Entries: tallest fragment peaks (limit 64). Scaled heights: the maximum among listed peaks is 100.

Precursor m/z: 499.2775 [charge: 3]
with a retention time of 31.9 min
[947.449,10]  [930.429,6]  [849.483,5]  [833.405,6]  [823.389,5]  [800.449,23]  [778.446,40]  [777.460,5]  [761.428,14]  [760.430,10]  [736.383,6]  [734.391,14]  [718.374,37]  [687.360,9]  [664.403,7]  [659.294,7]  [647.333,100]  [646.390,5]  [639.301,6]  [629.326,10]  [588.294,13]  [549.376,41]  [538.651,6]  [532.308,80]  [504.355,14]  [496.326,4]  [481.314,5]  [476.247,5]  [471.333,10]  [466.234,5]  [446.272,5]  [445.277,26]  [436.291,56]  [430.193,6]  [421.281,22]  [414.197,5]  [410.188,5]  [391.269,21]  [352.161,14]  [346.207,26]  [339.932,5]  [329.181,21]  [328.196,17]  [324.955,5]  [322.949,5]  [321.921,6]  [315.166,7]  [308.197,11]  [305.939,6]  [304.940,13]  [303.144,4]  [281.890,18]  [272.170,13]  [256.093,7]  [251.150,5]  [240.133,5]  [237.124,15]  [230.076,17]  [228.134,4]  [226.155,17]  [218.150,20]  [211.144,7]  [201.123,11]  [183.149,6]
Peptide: KPPLLNN(+0.98)ADSVQAK
Match confidence: 55%
Next best: KPPLLN(+0.98)NADSVQAK (prob. 45%)
These differ only in where the modification sits.
Protein: Poly [ADP-ribose] polymerase 1 (PARP1, P09874); Residues: 748-761; Species: Homo sapiens; Measured neutral mass: 1494.811 Da
Explained peaks (best match):
| m/z | ion |
|---|---|
| 183.149 | internal PL-CO |
| 201.123 | y2-NH3 |
| 211.144 | internal PL |
| 218.150 | y2 |
| 226.155 | b2 |
| 228.134 | internal LN |
| 230.076 | internal NN(+0.98) |
| 308.197 | internal PPL |
| 315.166 | y6-H2O^2 |
| 328.196 | y3-H2O |
| 329.181 | y3-NH3 |
| 346.207 | y3 |
| 414.197 | internal LNN(+0.98)A |
| 421.281 | internal PPLL |
| 430.193 | internal DSVQ |
| 436.291 | b4 |
| 445.277 | y4 |
| 532.308 | y5 |
| 549.376 | b5 |
| 629.326 | y6-H2O |
| 646.390 | b6-NH3 |
| 647.333 | y6 |
| 718.374 | y7 |
| 760.430 | b7-H2O |
| 778.446 | b7 |
| 833.405 | y8 |
| 849.483 | b8 |
| 947.449 | y9 |

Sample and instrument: Origin (species): Homo sapiens. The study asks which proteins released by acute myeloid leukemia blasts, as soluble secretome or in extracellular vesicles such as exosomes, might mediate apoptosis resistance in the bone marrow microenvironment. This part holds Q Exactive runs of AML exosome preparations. Experimental condition: material: exosomes (extracellular vesicles) from AML blasts; clinical group: acute myeloid leukemia; method: LC-MS/MS, Q Exactive. Enzymatic digestion was performed using trypsin. For these spectra the fragmentation method was HCD.